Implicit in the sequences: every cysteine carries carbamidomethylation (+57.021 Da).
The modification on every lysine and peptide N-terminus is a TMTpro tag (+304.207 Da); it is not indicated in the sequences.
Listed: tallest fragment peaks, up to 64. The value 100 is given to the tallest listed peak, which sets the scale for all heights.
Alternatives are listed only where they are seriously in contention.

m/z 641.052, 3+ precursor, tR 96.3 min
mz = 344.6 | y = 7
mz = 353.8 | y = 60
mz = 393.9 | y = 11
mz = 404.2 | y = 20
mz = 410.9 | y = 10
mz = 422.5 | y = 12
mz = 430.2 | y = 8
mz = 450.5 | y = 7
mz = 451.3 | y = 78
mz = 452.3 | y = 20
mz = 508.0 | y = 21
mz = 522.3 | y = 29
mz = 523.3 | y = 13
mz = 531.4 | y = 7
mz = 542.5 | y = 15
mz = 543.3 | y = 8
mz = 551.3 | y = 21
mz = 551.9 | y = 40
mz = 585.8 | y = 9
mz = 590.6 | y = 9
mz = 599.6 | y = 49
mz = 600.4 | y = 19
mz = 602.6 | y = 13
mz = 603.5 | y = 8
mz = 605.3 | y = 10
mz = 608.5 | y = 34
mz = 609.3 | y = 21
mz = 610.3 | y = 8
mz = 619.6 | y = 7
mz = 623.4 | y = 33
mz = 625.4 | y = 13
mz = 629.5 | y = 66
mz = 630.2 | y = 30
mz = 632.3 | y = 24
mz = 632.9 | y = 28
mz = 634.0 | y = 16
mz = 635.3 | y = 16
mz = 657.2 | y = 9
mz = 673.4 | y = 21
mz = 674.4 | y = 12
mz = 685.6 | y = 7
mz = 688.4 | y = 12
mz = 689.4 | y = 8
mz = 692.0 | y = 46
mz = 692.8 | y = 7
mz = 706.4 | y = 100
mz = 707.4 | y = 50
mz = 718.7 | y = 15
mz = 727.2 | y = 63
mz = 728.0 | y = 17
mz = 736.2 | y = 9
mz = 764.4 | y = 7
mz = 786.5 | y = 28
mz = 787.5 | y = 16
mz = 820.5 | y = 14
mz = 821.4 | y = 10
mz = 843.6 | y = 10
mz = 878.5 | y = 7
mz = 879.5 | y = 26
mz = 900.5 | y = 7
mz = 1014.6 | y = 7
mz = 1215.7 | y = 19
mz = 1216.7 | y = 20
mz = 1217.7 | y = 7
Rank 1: LLAALGGNSNPSAK (confidence 99%)
PTMs: only the fixed ones | Molecular formula: C72[13C]14H147N19[15N]4O25 | Calculated monoisotopic mass: 1920.1290 Da | Explained intensity: 58% | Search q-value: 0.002 | Neutral mass: 1920.134 Da | Cleavage: one end was not made by the enzyme | Order not fixed by the main ion series: L1-L2
Ions assigned: y4 = 706.4; y1 = 451.3; b13-H2O 2+ = 727.2; y4 2+ = 353.8; y4 M+1 = 707.4; b10-H2O 2+ = 599.6; b10 2+ = 608.5; y2 = 522.3; b5 = 786.5; b9 2+ = 551.3; b8 2+ = 508.0; y3 = 609.3; b4 = 673.4; y1 M+1 = 452.3; b10 = 1215.7; prec-H2O 3+ = 635.3; b5 M+1 = 787.5; b9-H2O 2+ = 542.5; y5 = 820.5; y2 M+1 = 523.3; y4-H2O = 688.4; b4 M+1 = 674.4; y5 2+ = 410.9; b6 = 843.6; b13 2+ = 736.2; b11 2+ = 657.2; y3 M+1 = 610.3; b2 = 531.4; b8 = 1014.6; b7 = 900.5

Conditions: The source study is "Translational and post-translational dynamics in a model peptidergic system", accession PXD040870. Sample species: Rattus norvegicus. The peptides result from digestion with trypsin. For these measurements the instrument was Orbitrap Fusion Lumos and fragmentation was done by CID. Fragments were measured at unit resolution, so match them within 0.5 m/z.